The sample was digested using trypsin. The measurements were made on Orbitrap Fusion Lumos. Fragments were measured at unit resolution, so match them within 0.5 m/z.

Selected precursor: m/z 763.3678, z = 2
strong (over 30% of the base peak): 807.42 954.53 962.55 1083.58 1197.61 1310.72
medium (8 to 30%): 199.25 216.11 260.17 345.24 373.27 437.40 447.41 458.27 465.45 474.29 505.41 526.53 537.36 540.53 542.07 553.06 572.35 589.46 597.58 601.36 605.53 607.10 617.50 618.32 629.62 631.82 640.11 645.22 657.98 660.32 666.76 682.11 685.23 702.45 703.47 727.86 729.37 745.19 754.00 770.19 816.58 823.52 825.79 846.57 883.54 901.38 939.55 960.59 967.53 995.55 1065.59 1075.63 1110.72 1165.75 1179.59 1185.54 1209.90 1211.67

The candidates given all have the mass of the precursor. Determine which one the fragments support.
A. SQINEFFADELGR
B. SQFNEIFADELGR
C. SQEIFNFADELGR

A
b and y ions matched to peaks: 12 for A, 7 for B and 9 for C.

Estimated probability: 99%
Assigned peaks: 1197.61 y10, 1310.72 y11, 954.53 y8, 807.42 y7, 1083.58 y9, 216.11 b2, 589.46 y5, 660.32 y6, 474.29 y4, 1065.59 y9-H2O, 702.45 b6-NH3, 572.35 b5, 345.24 y3, 1179.59 y10-H2O, 703.47 b6-NH3 13C